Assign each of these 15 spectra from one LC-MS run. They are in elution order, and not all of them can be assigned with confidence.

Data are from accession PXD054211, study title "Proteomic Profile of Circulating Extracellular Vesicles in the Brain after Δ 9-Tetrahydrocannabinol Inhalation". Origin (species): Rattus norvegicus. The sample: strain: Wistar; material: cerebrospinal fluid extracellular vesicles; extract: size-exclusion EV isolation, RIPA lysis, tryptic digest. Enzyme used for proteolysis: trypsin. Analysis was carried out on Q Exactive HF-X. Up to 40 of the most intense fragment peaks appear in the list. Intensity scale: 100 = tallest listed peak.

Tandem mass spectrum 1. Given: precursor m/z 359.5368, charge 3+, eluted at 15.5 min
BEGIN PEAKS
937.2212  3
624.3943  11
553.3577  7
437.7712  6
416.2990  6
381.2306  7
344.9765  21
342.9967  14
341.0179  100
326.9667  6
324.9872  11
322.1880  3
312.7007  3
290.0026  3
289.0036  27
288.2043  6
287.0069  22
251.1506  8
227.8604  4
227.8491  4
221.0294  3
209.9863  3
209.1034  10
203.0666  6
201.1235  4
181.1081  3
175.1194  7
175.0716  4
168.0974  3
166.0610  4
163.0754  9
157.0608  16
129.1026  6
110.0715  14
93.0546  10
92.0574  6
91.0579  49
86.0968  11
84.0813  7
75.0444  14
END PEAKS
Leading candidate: SDLHAHKLR
How sure: 0.99
Runners-up: -
Modifications: none
Calculated mass: 1075.5887 Da
Matched intensity: 20%
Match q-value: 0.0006
Fragment assignments: 175.12 y1, 288.20 y2, 416.30 y3, 553.36 y4, 624.39 y5, 312.70 y5²⁺, 381.23 y6²⁺, 437.77 y7²⁺, 203.07 b2, 175.07 a2, 84.08 imm. K-NH3, 86.10 imm. L/I, 110.07 imm. H

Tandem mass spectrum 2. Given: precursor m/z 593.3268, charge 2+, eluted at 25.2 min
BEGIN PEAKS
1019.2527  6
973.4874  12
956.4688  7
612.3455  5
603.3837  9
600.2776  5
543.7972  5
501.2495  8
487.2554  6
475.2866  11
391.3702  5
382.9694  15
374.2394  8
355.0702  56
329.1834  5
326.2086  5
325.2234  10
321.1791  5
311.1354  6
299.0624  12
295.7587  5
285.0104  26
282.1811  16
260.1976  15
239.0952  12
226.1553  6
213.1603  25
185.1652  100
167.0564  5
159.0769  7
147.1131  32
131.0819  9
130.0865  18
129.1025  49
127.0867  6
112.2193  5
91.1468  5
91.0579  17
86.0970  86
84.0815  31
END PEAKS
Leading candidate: VLSAD[Dehydrated]DKTNIK
How sure: 0.40
Runners-up: VLSADD[Dehydrated]KTNIK (0.40); VLS[Dehydrated]ADDKTNIK (0.15)
Fragment assignments for the first candidate: 147.11 y1, 260.20 y2, 374.24 y3, 475.29 y4, 603.38 y5, 973.49 y9, 487.26 y9²⁺, 543.80 y10²⁺, 213.16 b2, 129.10 y1-H2O, 130.09 y1-NH3, 956.47 y9-NH3, 282.18 b3-H2O, 185.17 a2, 131.08 internal-SA-CO, 159.08 internal-SA, 329.18 internal-TNI, 84.08 imm. K-NH3, 86.10 imm. L/I

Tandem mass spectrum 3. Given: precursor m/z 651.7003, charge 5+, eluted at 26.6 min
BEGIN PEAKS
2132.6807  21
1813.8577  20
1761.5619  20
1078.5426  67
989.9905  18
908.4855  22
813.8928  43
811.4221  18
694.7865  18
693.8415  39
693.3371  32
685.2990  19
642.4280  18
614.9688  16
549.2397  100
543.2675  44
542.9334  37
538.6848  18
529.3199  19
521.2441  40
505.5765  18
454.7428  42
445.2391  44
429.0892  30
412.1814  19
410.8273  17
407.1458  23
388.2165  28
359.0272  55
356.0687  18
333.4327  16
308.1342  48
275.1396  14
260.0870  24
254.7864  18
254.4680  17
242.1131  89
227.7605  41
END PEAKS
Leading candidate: DGSP[Oxidation]GGKGDRGENGSP[Oxidation]GAP[Oxidation]GAP[Oxidation]GHP[Oxidation]GPP[Oxidation]GPVGPSGK
How sure: 0.25
Runners-up: -
Fragment assignments: 388.22 y4, 445.24 y5, 811.42 y9, 908.49 y10, 454.74 y10²⁺, 1078.54 y12, 693.34 y15²⁺, 813.89 y18²⁺, 542.93 y18³⁺, 260.09 b3, 308.13 b7²⁺, 685.30 b15-H2O²⁺, 242.11 internal-P[Oxidation]GA, 412.18 internal-P[Oxidation]GAP[Oxidation]G, 549.24 internal-P[Oxidation]GAP[Oxidation]GH, 543.27 y18³⁺ M+1, 693.84 y15²⁺ M+1

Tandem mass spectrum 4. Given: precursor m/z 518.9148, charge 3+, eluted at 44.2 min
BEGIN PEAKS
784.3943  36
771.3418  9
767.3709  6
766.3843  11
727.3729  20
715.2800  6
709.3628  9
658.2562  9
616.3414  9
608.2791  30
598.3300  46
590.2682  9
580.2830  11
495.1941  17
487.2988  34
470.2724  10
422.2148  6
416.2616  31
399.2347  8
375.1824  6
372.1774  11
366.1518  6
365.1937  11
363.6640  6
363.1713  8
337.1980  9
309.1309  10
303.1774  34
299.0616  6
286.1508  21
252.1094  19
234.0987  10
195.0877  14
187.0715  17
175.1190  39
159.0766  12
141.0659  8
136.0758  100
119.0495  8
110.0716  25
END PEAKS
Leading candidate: IGGHGGEYGE[Dehydrated]EALQR
How sure: 0.60
Runners-up: IGGHGGEYGEE[Dehydrated]ALQR (0.30)
Fragment assignments for the first candidate: 175.12 y1, 303.18 y2, 416.26 y3, 487.30 y4, 616.34 y5, 727.37 y6, 784.39 y7, 365.19 b4, 422.21 b5, 608.28 b7, 771.34 b8, 286.15 y2-NH3, 399.23 y3-NH3, 470.27 y4-NH3, 598.33 y5-H2O, 709.36 y6-H2O, 766.38 y7-H2O, 767.37 y7-NH3, 590.27 b7-H2O, 337.20 a4, 580.28 a7, 159.08 internal-GE-CO, 187.07 internal-GE, 195.09 internal-GH, 252.11 internal-GGH, 309.13 internal-GGHG, 110.07 imm. H, 136.08 imm. Y

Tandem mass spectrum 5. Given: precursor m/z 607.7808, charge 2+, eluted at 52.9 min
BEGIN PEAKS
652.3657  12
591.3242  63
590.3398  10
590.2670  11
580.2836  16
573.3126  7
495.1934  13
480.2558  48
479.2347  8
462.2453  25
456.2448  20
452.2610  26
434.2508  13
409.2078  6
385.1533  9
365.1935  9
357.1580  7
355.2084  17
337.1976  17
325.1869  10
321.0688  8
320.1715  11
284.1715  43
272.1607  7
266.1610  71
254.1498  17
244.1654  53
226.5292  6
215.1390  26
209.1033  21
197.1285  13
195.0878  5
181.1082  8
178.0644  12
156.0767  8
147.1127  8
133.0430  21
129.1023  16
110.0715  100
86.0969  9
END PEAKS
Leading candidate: EIC[Carbamidomethyl]C[Carbamidomethyl]PVPDPK
How sure: 0.80
Runners-up: -
Fragment assignments: 147.11 y1, 244.17 y2, 456.24 y4, 652.37 y6, 129.10 y1-H2O, 385.15 b3-H2O, 215.14 a2, 86.10 imm. L/I, 133.04 imm. C(cam)

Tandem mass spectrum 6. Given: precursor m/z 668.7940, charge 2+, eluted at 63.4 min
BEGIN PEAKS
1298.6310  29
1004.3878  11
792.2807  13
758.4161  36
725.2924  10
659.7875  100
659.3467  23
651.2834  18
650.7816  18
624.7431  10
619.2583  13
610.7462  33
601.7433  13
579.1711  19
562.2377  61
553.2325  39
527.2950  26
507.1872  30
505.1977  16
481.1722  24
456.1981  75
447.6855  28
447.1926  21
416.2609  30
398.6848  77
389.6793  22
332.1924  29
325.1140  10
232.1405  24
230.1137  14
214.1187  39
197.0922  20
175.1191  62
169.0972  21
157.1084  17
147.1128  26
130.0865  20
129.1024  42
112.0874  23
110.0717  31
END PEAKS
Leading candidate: VNPDDVGGEALGR with a calcium ion in place of two protons (+37.947 Da) (unlocalised)
How sure: 0.90
Runners-up: -
Fragment assignments: 175.12 y1, 232.14 y2, 416.26 y4, 659.35 y7, 758.42 y8, 456.20 y9²⁺, 562.24 y11²⁺, 619.26 y12²⁺, 214.12 b2, 579.17 b5, 792.28 b8, 157.11 y1-H2O, 527.30 y5-H2O, 447.19 y9-H2O²⁺, 447.69 y9-NH3²⁺, 505.20 y10-NH3²⁺, 553.23 y11-H2O²⁺, 610.75 y12-NH3²⁺, 197.09 b2-NH3, 659.79 parent-H2O²⁺, 112.09 imm. R-NH3

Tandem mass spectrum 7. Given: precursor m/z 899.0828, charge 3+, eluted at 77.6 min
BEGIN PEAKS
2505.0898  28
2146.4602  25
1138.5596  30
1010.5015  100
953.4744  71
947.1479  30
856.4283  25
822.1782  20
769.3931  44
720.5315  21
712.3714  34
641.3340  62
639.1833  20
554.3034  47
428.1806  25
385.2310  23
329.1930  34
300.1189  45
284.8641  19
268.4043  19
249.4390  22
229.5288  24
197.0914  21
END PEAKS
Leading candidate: GFSGLQGPP[Oxidation]GSP[Oxidation]GSP[Oxidation]GEQGPSGASGPAGPR
How sure: 0.30
Runners-up: -
Fragment assignments: 329.19 y3, 554.30 y6, 641.33 y7, 712.37 y8, 769.39 y9, 856.43 y10, 953.47 y11, 1010.50 y12, 1138.56 y13, 300.12 internal-P[Oxidation]GE

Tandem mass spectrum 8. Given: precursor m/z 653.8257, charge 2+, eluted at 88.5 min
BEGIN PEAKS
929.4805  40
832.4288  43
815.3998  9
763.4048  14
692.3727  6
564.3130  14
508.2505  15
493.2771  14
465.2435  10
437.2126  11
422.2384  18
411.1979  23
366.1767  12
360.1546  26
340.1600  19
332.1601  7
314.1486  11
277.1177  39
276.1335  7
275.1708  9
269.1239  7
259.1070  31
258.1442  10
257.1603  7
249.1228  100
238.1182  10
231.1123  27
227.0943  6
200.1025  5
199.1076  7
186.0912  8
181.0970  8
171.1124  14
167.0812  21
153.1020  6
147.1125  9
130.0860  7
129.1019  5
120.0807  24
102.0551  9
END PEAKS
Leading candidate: EFTPS[Dehydrated]AQAAFQK
How sure: 0.90
Runners-up: -
Modifications: dehydration on S5
Calculated mass: 1305.6354 Da
Matched intensity: 87%
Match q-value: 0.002
Fragment assignments: 147.11 y1, 275.17 y2, 422.24 y3, 493.28 y4, 564.31 y5, 692.37 y6, 763.40 y7, 832.43 y8, 929.48 y9, 465.24 y9²⁺, 277.12 b2, 129.10 y1-H2O, 130.09 y1-NH3, 257.16 y2-H2O, 258.14 y2-NH3, 815.40 y8-NH3, 259.11 b2-H2O, 360.15 b3-H2O, 102.06 a1, 249.12 a2, 167.08 internal-PS[Dehydrated], 171.11 internal-TP-CO, 181.10 internal-TP-H2O, 199.11 internal-TP, 200.10 internal-AQ, 238.12 internal-PS[Dehydrated]A, 269.12 internal-S[Dehydrated]AQ, 276.13 internal-FQ, 340.16 internal-S[Dehydrated]AQA, 366.18 internal-PS[Dehydrated]AQ, 437.21 internal-PS[Dehydrated]AQA, 508.25 internal-PS[Dehydrated]AQAA, 120.08 imm. F

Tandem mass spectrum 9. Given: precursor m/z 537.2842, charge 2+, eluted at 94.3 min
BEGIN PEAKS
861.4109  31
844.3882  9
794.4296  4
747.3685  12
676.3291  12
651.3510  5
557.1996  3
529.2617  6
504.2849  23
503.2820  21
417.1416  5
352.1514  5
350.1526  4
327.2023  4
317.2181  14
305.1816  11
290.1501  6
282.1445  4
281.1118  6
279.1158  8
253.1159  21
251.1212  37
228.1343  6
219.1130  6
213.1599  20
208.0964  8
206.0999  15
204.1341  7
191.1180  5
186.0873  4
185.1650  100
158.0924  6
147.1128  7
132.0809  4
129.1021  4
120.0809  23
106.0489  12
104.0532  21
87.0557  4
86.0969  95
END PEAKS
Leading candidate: VINAFD[Dehydrated]DGLK
How sure: 0.45
Runners-up: VINAFDD[Dehydrated]GLK (0.45)
Fragment assignments for the first candidate: 147.11 y1, 317.22 y3, 529.26 y5, 676.33 y6, 747.37 y7, 861.41 y8, 213.16 b2, 327.20 b3, 129.10 y1-H2O, 844.39 y8-NH3, 185.17 a2, 158.09 internal-NA-CO, 186.09 internal-NA, 191.12 internal-AF-CO, 219.11 internal-AF, 228.13 internal-IN, 417.14 internal-FD[Dehydrated]DG, 86.10 imm. L/I, 87.06 imm. N, 120.08 imm. F

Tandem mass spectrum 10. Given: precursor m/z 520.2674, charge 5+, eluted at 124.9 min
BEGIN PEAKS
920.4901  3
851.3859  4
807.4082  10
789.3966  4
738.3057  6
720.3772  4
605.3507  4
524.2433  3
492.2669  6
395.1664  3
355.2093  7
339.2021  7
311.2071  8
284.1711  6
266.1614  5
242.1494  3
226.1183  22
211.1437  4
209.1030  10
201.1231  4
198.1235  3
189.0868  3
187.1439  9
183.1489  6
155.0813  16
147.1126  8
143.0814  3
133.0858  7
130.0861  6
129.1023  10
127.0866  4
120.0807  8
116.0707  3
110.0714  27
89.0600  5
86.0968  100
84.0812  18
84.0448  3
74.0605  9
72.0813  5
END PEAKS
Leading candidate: LTNAASHLDDLPGALSTLSDLHAHK
How sure: 0.90
Runners-up: -
Modifications: none
Calculated mass: 2596.3245 Da
Matched intensity: 84%
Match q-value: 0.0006
Fragment assignments: 147.11 y1, 74.06 y1²⁺, 284.17 y2, 355.21 y3, 492.27 y4, 605.35 y5, 720.38 y6, 807.41 y7, 920.49 y8, 129.10 y1-H2O, 130.09 y1-NH3, 266.16 y2-H2O, 789.40 y7-H2O, 187.14 a2, 127.09 internal-PG-CO, 143.08 internal-AA, 155.08 internal-PG, 183.15 internal-LP-CO, 189.09 internal-ST, 201.12 internal-LS, 209.10 internal-HA, 211.14 internal-LP, 226.12 internal-PGA, 242.15 internal-GAL, 339.20 internal-LPGA, 84.08 imm. K-NH3, 86.10 imm. L/I, 110.07 imm. H

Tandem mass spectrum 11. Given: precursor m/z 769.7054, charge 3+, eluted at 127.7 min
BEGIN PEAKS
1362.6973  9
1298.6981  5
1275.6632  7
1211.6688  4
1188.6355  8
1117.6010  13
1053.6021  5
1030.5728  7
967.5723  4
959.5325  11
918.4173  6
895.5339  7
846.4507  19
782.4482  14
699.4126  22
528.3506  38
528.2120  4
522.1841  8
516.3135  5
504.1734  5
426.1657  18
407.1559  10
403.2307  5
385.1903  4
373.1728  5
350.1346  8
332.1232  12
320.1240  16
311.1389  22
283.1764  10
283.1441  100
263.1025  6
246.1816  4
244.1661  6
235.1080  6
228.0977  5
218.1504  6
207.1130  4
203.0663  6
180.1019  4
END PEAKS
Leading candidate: YFDSFGDLSSASAIM[Oxidation]GNPK[Carbamidomethyl]VK
How sure: 0.70
Runners-up: -
Fragment assignments: 246.18 y2, 528.35 y4, 699.41 y6, 846.45 y7, 959.53 y8, 1030.57 y9, 1117.60 y10, 1188.64 y11, 1275.66 y12, 1362.70 y13, 311.14 b2, 426.17 b3, 782.45 y7-CH4SO, 895.53 y8-CH4SO, 1053.60 y10-CH4SO, 1211.67 y12-CH4SO, 1298.70 y13-CH4SO, 283.14 a2, 203.07 internal-DS, 207.11 internal-SF-CO, 235.11 internal-SF, 263.10 internal-FD, 283.18 internal-PK[Carbamidomethyl], 320.12 internal-FGD, 332.12 internal-FDS-H2O, 350.13 internal-FDS, 373.17 internal-GDLS, 407.16 internal-DSFG

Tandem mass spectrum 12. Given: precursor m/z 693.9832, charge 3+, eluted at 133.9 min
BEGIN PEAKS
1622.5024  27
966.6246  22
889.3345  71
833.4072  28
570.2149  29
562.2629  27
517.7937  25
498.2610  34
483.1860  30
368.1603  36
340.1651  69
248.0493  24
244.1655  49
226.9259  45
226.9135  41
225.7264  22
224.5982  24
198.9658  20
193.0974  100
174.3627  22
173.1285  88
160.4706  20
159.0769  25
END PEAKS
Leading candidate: [Carbamidomethyl]-YFDSFGDLSSASAIM[Oxidation]GNPK
How sure: 0.40
Runners-up: -
Fragment assignments: 244.17 y2, 562.26 y5, 833.41 y8, 368.16 b2, 483.19 b3, 570.21 b4, 889.33 b7, 193.10 a1, 340.17 a2, 159.08 internal-SA

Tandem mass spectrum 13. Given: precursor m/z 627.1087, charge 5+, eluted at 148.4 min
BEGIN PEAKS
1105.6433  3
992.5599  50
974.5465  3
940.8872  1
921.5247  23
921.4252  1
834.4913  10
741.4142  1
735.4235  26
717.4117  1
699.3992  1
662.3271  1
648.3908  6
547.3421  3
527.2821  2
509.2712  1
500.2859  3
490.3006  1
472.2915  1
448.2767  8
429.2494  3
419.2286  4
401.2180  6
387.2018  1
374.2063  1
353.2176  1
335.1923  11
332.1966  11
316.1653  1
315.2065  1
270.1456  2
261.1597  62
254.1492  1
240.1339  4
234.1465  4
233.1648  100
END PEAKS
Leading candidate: SHHP[Oxidation]GDFTPAMHASLDKFFASVSTVLTSK
How sure: 0.75
Runners-up: SHHPGDFTPAM[Oxidation]HASLDKFFASVSTVLTSK (0.10)
Fragment assignments for the first candidate: 234.15 y2, 335.19 y3, 448.28 y4, 547.34 y5, 648.39 y6, 735.42 y7, 834.49 y8, 921.52 y9, 992.56 y10, 717.41 y7-H2O, 974.55 y10-H2O, 270.15 internal-TPA

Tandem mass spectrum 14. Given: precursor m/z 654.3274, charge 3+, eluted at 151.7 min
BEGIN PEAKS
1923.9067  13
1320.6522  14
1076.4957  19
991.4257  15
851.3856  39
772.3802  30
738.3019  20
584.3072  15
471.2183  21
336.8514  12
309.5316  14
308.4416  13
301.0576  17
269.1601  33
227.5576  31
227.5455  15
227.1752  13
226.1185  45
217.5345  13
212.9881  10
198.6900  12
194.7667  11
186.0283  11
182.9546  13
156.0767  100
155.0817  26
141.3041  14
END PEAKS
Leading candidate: AADHVEDLPGALSTLSDLH
How sure: 0.90
Runners-up: -
Modifications: none
Calculated mass: 1959.9538 Da
Matched intensity: 59%
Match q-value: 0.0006
Fragment assignments: 156.08 y1, 269.16 y2, 471.22 y4, 584.31 y5, 772.38 y7, 738.30 b7, 851.39 b8, 1076.50 b11, 155.08 internal-PG, 226.12 internal-PGA

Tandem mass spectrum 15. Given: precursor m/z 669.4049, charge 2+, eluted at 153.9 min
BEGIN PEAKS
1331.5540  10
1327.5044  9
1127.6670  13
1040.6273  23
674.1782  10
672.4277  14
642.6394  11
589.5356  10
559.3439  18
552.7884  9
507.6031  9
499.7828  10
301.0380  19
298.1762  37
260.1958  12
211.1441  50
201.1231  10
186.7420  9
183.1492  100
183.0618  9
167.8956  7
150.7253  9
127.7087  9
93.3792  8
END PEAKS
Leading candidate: PLSPSALIAVEIK
How sure: 0.90
Runners-up: -
Modifications: none
Calculated mass: 1336.7966 Da
Matched intensity: 65%
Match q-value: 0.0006
Fragment assignments: 260.20 y2, 559.34 y5, 672.43 y6, 1040.63 y10, 1127.67 y11, 211.14 b2, 298.18 b3, 183.15 a2, 201.12 internal-LS